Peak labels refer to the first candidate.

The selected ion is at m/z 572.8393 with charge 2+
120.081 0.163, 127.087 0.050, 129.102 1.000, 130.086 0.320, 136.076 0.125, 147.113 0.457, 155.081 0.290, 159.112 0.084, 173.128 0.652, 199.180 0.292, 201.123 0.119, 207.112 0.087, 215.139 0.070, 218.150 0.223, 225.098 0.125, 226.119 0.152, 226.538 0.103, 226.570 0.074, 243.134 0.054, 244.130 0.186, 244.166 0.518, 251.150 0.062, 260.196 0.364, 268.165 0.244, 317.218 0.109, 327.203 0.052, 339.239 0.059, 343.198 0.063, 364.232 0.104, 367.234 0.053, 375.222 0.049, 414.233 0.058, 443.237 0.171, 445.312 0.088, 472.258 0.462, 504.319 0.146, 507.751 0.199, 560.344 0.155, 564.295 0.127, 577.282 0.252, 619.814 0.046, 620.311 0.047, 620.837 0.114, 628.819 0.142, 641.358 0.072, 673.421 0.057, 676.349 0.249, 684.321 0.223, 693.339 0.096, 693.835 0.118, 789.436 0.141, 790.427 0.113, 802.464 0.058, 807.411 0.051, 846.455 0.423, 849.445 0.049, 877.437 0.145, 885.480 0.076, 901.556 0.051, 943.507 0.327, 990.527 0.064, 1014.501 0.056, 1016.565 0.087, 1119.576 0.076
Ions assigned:
immonium F 120.08
y1-H2O 129.10
y1-NH3 130.09
y1 147.11
b2-H2O 226.12
b2 244.13
y2 260.20
b8 2+ 443.24
y4 504.32
b6 641.36
b8 885.48
y8 901.56
y9 1016.57
Peptide candidates:
  KDGVQLPFLK, probability 0.98
PTMs: none | Calculated mass: 1143.6652 Da | Precursor error: -1.0 ppm | Intensity explained: 30% | From protein: ABC-type dipeptide transport system, periplasmic component (Ferpe_1837, H9UEE5) | Location: 239-248 | Protein's organism: Fervidobacterium pennivorans | Termini: one end was not made by the enzyme | Order taken from the database: G3-L6, P7-F8

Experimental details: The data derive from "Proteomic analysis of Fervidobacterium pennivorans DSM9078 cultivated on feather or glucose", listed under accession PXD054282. Material from Fervidobacterium pennivorans DSM 9078 was analysed. Experimental condition: strain: DSM 9078; genome: CP003260. enzyme=trypsin. Instrument for these spectra: Orbitrap Exploris 480.